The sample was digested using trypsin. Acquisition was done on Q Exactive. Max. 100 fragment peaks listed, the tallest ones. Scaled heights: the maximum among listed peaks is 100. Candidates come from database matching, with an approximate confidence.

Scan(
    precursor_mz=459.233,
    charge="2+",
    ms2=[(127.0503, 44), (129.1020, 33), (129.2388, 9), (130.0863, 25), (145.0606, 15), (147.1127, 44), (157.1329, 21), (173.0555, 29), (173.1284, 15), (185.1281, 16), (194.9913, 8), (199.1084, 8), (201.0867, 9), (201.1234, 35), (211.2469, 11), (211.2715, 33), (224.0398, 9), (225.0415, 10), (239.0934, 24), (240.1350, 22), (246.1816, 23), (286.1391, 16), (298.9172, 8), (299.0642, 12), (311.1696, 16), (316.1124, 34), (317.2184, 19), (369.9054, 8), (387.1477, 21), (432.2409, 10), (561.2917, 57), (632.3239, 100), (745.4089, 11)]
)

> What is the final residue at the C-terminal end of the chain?
The residue is lysine (K).

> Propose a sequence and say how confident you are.
GDLAEDAVK [0.99]

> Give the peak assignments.
y1-18: 129.10
y1-17: 130.09
a2: 145.06
y1: 147.11
int(LA-28): 157.13
b2: 173.06
int(LA): 185.13
int(AE): 201.09
y2: 246.18
b3: 286.14
int(AED): 316.11
y3: 317.22
int(AEDA): 387.15
y4: 432.24
y5: 561.29
y6: 632.32
y7: 745.41

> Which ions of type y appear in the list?
y1, y2, y3, y4, y5, y6 and y7.

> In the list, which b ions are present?
b2 and b3.

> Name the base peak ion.
Identity of m/z 632.3239: y6 - the last 6 residues (AEDAVK), charge 1+.